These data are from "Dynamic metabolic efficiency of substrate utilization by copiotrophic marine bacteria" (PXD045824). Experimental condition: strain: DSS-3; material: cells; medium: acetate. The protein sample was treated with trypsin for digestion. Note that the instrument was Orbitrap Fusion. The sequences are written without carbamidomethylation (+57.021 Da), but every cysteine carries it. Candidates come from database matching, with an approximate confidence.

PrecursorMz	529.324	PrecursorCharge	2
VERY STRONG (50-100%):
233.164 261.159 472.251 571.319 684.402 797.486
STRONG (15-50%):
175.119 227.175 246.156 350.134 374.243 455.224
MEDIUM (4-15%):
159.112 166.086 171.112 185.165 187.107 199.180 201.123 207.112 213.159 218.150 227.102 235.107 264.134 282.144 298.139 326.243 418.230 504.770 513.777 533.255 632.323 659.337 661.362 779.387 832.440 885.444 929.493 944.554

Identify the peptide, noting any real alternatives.
LFLLVPEAR - 99%

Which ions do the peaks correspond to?
233.16 a2, 261.16 b2, 797.49 y7, 472.25 y4, 684.40 y6, 571.32 y5, 246.16 y2, 374.24 b3, 455.22 y4-NH3, 227.18 internal LL, 175.12 y1, 199.18 internal LL-CO, 185.17 internal LV-CO, 944.55 y8, 227.10 internal PE, 213.16 internal LV, 298.14 internal PEA, 326.24 internal LLV
Looks chimeric with: VSFDLPPSLVDAEAK (3+), giving 187.11 b2, 218.15 y2, 418.23 y4, 533.26 y5, 632.32 y6, 659.34 b6, 832.44 y8, 929.49 y9